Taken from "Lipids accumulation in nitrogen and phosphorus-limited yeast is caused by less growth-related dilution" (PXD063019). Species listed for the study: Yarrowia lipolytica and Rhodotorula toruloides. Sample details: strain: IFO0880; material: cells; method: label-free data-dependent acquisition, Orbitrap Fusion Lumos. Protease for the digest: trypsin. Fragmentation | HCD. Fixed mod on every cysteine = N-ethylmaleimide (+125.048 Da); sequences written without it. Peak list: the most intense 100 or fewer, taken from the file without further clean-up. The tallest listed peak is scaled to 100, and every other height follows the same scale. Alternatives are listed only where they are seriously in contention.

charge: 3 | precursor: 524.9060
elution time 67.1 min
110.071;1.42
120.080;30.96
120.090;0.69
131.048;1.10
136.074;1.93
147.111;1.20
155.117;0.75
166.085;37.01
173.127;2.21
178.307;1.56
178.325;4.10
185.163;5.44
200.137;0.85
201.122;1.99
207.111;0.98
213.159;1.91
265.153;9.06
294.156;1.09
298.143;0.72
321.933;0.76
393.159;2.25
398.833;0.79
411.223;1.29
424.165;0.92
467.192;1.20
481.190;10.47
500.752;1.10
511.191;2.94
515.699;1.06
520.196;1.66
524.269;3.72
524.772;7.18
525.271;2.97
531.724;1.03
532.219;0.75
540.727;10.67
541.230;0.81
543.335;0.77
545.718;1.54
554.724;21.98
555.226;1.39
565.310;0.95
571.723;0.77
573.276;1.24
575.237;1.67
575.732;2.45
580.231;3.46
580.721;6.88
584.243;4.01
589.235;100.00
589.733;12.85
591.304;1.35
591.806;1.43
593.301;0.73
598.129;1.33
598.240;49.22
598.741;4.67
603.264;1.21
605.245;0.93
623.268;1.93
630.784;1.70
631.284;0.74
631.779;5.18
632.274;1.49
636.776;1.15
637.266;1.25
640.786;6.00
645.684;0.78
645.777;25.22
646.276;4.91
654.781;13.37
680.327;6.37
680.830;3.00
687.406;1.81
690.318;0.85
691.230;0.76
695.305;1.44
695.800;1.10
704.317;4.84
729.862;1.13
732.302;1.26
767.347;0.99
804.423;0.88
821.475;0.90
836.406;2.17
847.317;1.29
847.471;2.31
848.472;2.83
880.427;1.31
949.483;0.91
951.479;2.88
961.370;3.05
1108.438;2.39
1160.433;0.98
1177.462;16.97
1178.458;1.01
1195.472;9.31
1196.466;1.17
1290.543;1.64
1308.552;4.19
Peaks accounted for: 110.07 (imm(H)), 120.08 (imm(F)), 166.09 (y1), 173.13 (internal SI-CO), 185.16 (internal IV-CO), 201.12 (internal SI), 213.16 (internal IV), 265.15 (y2), 294.16 (b3), 424.17 (b8 2+), 481.19 (b9 2+), 545.72 (b10-H2O 2+), 554.72 (b10 2+), 555.23 (b10 2+ isotope), 589.24 (b11-H2O 2+), 589.73 (b11-H2O 2+ isotope), 598.24 (b11 2+), 598.74 (b11 2+ isotope), 603.26 (b6), 645.78 (b12-H2O 2+), 646.28 (b12-H2O 2+ isotope), 654.78 (b12 2+), 695.31 (b13-H2O 2+), 704.32 (b13 2+), 732.30 (b7), 961.37 (b9), 1108.44 (b10), 1177.46 (b11-H2O), 1178.46 (b11-H2O isotope), 1195.47 (b11), 1196.47 (b11 isotope), 1290.54 (b12-H2O), 1308.55 (b12)
Assignment: GVHDGHEDNFSIVF
Match probability: 99%
Modifications: none; Formula: C70H97N19O23; Theoretical neutral mass: 1571.7005 Da; Mass error: -2.7 ppm; Share of listed intensity explained: 74%; Cleavages seen: 9 of 13; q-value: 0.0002; Precursor neutral mass: 1571.696 Da; Specificity: one end was not made by the enzyme; Order taken from the database: G1-H3, D4-H6